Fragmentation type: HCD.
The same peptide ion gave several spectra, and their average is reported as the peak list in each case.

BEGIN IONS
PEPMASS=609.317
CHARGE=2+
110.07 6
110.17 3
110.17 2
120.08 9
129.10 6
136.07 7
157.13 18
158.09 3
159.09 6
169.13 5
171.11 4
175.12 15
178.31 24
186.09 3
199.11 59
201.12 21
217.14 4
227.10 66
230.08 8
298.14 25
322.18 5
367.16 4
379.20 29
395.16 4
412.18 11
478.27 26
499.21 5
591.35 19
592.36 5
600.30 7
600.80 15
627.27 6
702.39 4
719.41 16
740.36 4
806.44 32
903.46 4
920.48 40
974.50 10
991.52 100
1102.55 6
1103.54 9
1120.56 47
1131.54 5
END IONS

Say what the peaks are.
y1 at 175.12, y2 at 322.18, y3 at 379.20, y4 at 478.27, y5 at 591.35, y6 at 719.41, y7 at 806.44, y8 at 920.48, y9 at 991.52, y10 at 1120.56, b2 at 227.10, b3 at 298.14, b4 at 412.18, b5 at 499.21, b6 at 627.27, b7 at 740.36, y1-NH3 at 158.09, y6-NH3 at 702.39, y8-NH3 at 903.46, y9-NH3 at 974.50, y10-H2O at 1102.55, y10-NH3 at 1103.54, b4-NH3 at 395.16, a2 at 199.11, parent-H2O++ at 600.30, parent-NH3++ at 600.80, AN internal at 186.09, immonium F at 120.08, y5 iso1 at 592.36

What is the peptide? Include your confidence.
PEANSQIVGFR (secure, 99%)

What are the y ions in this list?
y1, y2, y3, y4, y5, y6, y7, y8, y9 and y10.

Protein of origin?
ADP-L-glycero-D-manno-heptose-6-epimerase (hldD, P67910), residues 156 to 166.

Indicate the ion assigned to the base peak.
m/z 991.52 corresponds to y9, i.e. the last 9 residues (ANSQIVGFR), charge 1+.

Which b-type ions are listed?
b2, b3, b4, b5, b6 and b7.